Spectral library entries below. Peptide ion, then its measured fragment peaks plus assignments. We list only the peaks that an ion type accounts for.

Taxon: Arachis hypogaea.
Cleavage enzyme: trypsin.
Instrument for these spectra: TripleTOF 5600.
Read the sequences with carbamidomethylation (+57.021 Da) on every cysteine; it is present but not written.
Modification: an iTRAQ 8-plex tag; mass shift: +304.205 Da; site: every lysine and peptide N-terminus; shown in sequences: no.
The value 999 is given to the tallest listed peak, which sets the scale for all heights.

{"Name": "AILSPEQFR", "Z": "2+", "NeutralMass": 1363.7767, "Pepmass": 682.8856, "m_z": [158.09, 175.12, 355.16, 376.25, 442.19, 450.24, 489.33, 659.32, 676.35, 689.46, 763.37, 876.45, 989.54], "intensity": [96, 365, 337, 999, 90, 250, 480, 130, 211, 84, 254, 474, 708], "ion": ["y1-NH3", "y1", "int(PEQ)", "b1", "int(SPEQ)", "y3", "b2", "y5-NH3", "y5", "b4", "y6", "y7", "y8"]}
Estimated confidence: 99%

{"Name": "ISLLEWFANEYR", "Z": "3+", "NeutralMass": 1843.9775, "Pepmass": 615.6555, "m_z": [136.07, 159.09, 175.12, 305.21, 338.17, 418.29, 467.22, 487.31, 505.32, 581.27, 590.41, 600.40, 618.40, 652.30, 731.48, 799.38, 860.54, 985.45], "intensity": [631, 999, 998, 377, 631, 629, 260, 738, 572, 415, 274, 537, 413, 996, 416, 575, 363, 781], "ion": ["imm. Y", "imm. W", "y1", "intact tag", "y2", "b1", "y3", "b2-H2O", "b2", "y4", "a3", "b3-H2O", "b3", "y5", "b4", "y6", "b5", "y7"]}
Estimated confidence: 99%

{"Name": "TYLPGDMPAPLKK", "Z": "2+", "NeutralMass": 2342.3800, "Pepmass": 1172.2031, "m_z": [406.25, 541.33, 551.31, 569.32, 654.41, 664.38, 682.40, 883.60, 947.06, 951.51, 1093.77, 1163.18, 1261.86, 1392.89, 1661.96], "intensity": [246, 64, 160, 244, 63, 69, 999, 83, 83, 202, 182, 77, 118, 229, 106], "ion": ["b1", "a2", "b2-H2O", "b2", "a3", "b3-H2O", "b3", "y2", "b12^2", "b6", "y4", "prec-H2O^2", "y6", "y7", "y10"]}
Estimated confidence: 99%

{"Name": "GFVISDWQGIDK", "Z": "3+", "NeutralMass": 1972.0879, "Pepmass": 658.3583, "m_z": [159.09, 305.21, 362.23, 451.32, 481.32, 509.31, 566.35, 608.38, 721.45, 736.44, 847.48, 923.50, 1109.61], "intensity": [999, 166, 232, 587, 166, 322, 157, 182, 173, 313, 132, 314, 92], "ion": ["imm. W", "intact tag", "b1", "y1", "a2", "b2", "y2", "b3", "b4", "y4", "y5-NH3", "b6", "b7"]}
Estimated confidence: 99%